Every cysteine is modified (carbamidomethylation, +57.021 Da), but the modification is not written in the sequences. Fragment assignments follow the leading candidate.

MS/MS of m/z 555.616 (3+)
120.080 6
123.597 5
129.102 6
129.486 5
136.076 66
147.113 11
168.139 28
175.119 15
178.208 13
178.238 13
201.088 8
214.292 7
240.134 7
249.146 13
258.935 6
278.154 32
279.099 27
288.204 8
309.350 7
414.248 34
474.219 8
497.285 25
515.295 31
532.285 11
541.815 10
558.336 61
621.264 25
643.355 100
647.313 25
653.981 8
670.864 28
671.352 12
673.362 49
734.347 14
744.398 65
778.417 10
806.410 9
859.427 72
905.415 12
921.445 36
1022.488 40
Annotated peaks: 175.119: y1 +R; 288.204: y2 +I; 558.336: y5 +GNV; 673.362: y6 +D; 744.398: y7 +A; 859.427: y8 +D; 1022.488: y9 +Y; 414.248: b4; 515.295: b5 +T; 643.355: b6 +Q; 806.410: b7 +Y; 921.445: b8 +D; 497.285: b5-H2O; 249.146: b5-H2O++; 778.417: a7; 279.099: int(YD); 136.076: imm(Y)
Rank 1: RSGLTQYDADGNVIR
Chance of being right: 99%
Molecular formula: C69H113N23O25
Source protein: Remodeling and spacing factor 1-like (LOC113497447, A0A7E5VXF6)
Protein positions: 1311-1325
Measured neutral mass: 1663.826 Da

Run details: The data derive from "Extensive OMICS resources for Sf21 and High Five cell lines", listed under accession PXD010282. The study covers Spodoptera frugiperda and Trichoplusia ni. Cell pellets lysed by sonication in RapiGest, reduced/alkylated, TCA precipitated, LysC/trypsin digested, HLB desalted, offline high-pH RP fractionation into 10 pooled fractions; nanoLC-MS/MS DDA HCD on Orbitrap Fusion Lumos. Recorded for this sample: strain: High Five; material: cells; extract: tryptic peptides, high pH reversed-phase prefractionated; method: MaxQuant Andromeda peak list, HCD FTMS. Proteolytic enzyme: trypsin. Charge deconvolution was applied to those fragments whose charge was readable.